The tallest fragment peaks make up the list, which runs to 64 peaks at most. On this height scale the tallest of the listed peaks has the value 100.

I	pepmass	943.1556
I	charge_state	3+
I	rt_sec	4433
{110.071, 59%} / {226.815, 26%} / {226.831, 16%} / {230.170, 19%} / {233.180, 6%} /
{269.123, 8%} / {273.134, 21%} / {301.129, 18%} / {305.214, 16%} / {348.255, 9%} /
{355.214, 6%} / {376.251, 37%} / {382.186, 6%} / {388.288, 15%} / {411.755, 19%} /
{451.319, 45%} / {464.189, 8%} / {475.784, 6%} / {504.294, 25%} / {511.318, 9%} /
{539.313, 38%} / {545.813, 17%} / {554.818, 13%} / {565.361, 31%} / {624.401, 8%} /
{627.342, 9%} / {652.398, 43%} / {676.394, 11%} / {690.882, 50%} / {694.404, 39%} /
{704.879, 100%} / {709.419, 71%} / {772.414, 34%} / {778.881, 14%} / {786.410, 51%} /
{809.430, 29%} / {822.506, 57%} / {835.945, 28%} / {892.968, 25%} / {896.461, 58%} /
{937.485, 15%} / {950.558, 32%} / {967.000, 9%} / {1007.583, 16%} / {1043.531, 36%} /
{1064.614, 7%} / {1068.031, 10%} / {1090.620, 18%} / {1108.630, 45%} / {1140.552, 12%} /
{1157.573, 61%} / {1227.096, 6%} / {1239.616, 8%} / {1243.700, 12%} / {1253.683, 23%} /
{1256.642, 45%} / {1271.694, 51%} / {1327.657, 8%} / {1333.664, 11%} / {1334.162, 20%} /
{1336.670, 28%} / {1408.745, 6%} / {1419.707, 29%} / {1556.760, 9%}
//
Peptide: [TMTpro]-AYLGLQGTYHYVNFSDENK[TMTpro], very likely, 95%
Modifications: a TMTpro tag on the N-terminus and a TMTpro tag on K19; Elemental formula: C117[13C]14H193N27[15N]4O38; Share of listed intensity explained: 77%; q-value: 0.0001; Taxon: Bdellovibrio bacteriovorus; Observed mass: 2826.445 Da; Residues whose order the peaks leave open: none
What each peak is: 451.319 y1; 565.361 y2; 694.404 y3; 809.430 y4; 896.461 y5; 1043.531 y6; 1157.573 y7; 1256.642 y8; 1419.707 y9; 1556.760 y10; 778.881 y10++; 376.251 b1; 539.313 b2; 652.398 b3; 709.419 b4; 822.506 b5; 950.558 b6; 1007.583 b7; 1108.630 b8; 1271.694 b9; 1408.745 b10; 704.879 b10++; 786.410 b11++; 835.945 b12++; 892.968 b13++; 676.394 y3-H2O; 1140.552 y7-NH3; 1239.616 y8-NH3; 1090.620 b8-H2O; 1253.683 b9-H2O; 348.255 a1; 511.318 a2; 624.401 a3; 1243.700 a9; 937.485 parent-NH3+++; 273.134 int YH-CO; 301.129 int YH; 464.189 int YHY; 110.071 Imm-H; 305.214 whole tag

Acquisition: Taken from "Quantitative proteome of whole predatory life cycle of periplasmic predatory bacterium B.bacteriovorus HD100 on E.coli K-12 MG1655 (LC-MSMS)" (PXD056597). Species of origin: Bdellovibrio bacteriovorus HD100. Experimental condition: strain: HD100 and K-12 MG1655; material: cell pellet; genotype: wild type; medium: Ca/HEPES buffer. Protease used: trypsin. Acquired on Orbitrap Fusion Lumos.